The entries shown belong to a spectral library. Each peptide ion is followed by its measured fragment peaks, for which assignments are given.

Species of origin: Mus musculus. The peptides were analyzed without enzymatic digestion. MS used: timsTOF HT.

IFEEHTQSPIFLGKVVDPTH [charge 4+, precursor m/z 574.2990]
233.160: 17 (a2) | 249.097: 11 | 257.125: 31 (y2)
257.138: 11 | 261.155: 14 | 261.163: 20 (b2)
281.090: 12 | 282.088: 15 | 350.144: 12
354.177: 100 (y3) | 377.668: 17 | 396.152: 16 (int(EEH))
398.224: 12 (y7^2+) | 418.029: 14 | 426.732: 18 (y8^2+)
441.923: 12 | 445.241: 23 | 467.964: 12
469.209: 16 (y4) | 469.698: 26 | 483.275: 32 (y9^2+)
494.712: 11 | 512.256: 11 | 533.749: 15
535.251: 22 (b9^2+) | 543.225: 11 | 557.313: 22
562.802: 16 | 565.318: 11 | 568.272: 51 (y5)
589.792: 16 | 600.296: 14 | 635.671: 15 (y17^3+)
648.947: 17 | 650.259: 11 | 660.683: 11
662.383: 30 | 667.342: 51 (y6) | 667.357: 15
672.673: 32 | 672.996: 15 | 679.022: 26
722.036: 20 | 725.860: 11 | 727.707: 77 (y19^3+)
728.388: 30 | 756.321: 11 | 772.325: 33
795.430: 23 (y7) | 797.087: 21 | 807.426: 20
840.934: 14 | 852.457: 49 (y8) | 857.456: 13
885.408: 14 (b7) | 914.975: 23 | 915.464: 27
921.371: 11 | 922.426: 12 | 930.974: 11
965.542: 17 (y9) | 973.437: 13 | 1001.149: 12
1005.503: 11
Estimated probability: 99%

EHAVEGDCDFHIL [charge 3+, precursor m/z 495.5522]
221.100: 17 | 251.149: 21 | 267.107: 45 (b2)
268.106: 19 | 277.160: 21 | 285.134: 32
308.091: 15 | 332.664: 15 | 336.164: 16
337.165: 19 | 338.146: 73 (b3) | 365.876: 18
367.086: 15 | 369.685: 15 | 379.113: 15
382.089: 15 | 382.152: 19 | 382.247: 60 (y3)
386.585: 19 | 391.211: 41 | 397.190: 15
398.220: 51 (int(FHI)) | 400.160: 24 (int(DFH)) | 401.170: 17
402.133: 20 | 403.586: 20 | 414.219: 18
420.196: 21 | 435.744: 24 | 437.215: 37 (b4)
441.803: 100 | 441.898: 15 | 456.260: 20
475.174: 16 | 477.543: 18 | 482.094: 19
483.039: 18 | 483.881: 20 | 486.138: 16
486.940: 20 | 492.274: 18 | 503.174: 46 (int(CDFH))
503.183: 20 | 529.315: 90 (y4) | 562.354: 15
566.255: 25 (b5) | 579.981: 16 | 583.148: 16
605.265: 19 (b6-H2O) | 631.197: 16 | 644.339: 61 (y5)
654.233: 18 | 685.182: 15 | 695.346: 25
717.413: 17 | 727.896: 24 | 727.909: 39
728.391: 38 | 738.310: 24 (b7) | 745.406: 19
747.346: 23 (y6) | 748.350: 24 | 768.260: 20
772.413: 21
Estimated probability: 99%

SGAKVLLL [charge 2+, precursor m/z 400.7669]
197.170: 4 | 208.130: 3 | 242.166: 2
264.683: 5 | 265.226: 3 | 287.137: 2
296.228: 3 | 298.714: 5 | 300.838: 2
301.193: 3 | 312.211: 3 | 315.579: 4
321.719: 2 | 328.234: 6 | 329.181: 4
333.138: 3 | 338.216: 3 | 339.557: 2
341.250: 7 | 341.568: 3 | 342.061: 3
344.193: 9 (b4) | 356.194: 3 | 357.086: 2
357.247: 2 (y7^2+) | 384.295: 5 | 392.703: 2
394.239: 2 | 408.283: 3 | 412.293: 5 (int(AKVL))
414.279: 3 | 415.263: 2 | 416.272: 3
425.249: 24 (b5-H2O) | 429.281: 7 | 439.271: 4
442.262: 3 | 443.261: 62 (b5) | 443.323: 3
457.277: 8 | 469.321: 5 | 478.158: 4
492.153: 2 | 493.317: 5 | 495.306: 3
497.312: 5 | 497.375: 3 | 511.327: 9
512.378: 2 | 528.350: 12 (a6) | 528.362: 3
538.332: 7 (b6-H2O) | 539.353: 3 | 556.347: 100 (b6)
556.941: 2 | 557.378: 3 | 570.361: 9
577.145: 3 | 586.442: 2 | 604.461: 4
624.405: 4 | 641.440: 4 | 651.424: 3 (b7-H2O)
669.428: 10 (b7)
Estimated probability: 85%
Lower-ranked matches: PVFLVIL, 10%